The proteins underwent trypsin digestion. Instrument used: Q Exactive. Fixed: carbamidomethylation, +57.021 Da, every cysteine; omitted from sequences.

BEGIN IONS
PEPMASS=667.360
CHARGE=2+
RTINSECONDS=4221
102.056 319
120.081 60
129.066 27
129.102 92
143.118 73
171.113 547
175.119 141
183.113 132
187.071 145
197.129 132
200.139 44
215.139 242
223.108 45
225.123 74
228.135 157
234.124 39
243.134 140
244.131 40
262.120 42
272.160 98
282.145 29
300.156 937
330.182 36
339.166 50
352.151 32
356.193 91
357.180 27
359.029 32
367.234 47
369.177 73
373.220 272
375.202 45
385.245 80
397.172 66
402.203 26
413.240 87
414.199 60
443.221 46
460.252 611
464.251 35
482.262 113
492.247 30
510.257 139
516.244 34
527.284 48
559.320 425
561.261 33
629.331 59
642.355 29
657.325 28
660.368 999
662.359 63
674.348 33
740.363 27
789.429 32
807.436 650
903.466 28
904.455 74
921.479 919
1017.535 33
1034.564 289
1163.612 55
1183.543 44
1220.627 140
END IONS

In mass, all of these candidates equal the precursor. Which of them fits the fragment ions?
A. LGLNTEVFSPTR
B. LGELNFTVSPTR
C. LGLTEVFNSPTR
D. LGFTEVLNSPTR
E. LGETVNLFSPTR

LGELNFTVSPTR, listed as B. b and y ions with a match: 6 for A, 15 for B, 7 for C, 6 for D and 8 for E.

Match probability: 0.99
What each peak is: [(102.056, "E immonium"), (120.081, "F immonium"), (143.118, "a2"), (171.113, "b2"), (175.119, "y1"), (187.071, "int. GE"), (200.139, "int. LN-CO"), (215.139, "int. EL-CO"), (225.123, "int. EL-H2O"), (228.135, "int. LN"), (234.124, "int. NF-CO"), (243.134, "int. EL"), (262.120, "int. NF"), (272.160, "a3"), (282.145, "b3-H2O"), (300.156, "b3"), (339.166, "int. ELN-H2O"), (356.193, "y3-NH3"), (357.180, "int. ELN"), (373.220, "y3"), (375.202, "int. LNF"), (385.245, "a4"), (413.240, "b4"), (414.199, "int. GELN"), (443.221, "y4-NH3"), (460.252, "y4"), (510.257, "b5-NH3"), (527.284, "b5"), (559.320, "y5"), (642.355, "y6-H2O"), (657.325, "b6-NH3"), (660.368, "y6"), (674.348, "b6"), (789.429, "y7-H2O"), (807.436, "y7"), (903.466, "y8-H2O"), (904.455, "y8-NH3"), (921.479, "y8"), (1017.535, "y9-NH3"), (1034.564, "y9"), (1163.612, "y10"), (1220.627, "y11")]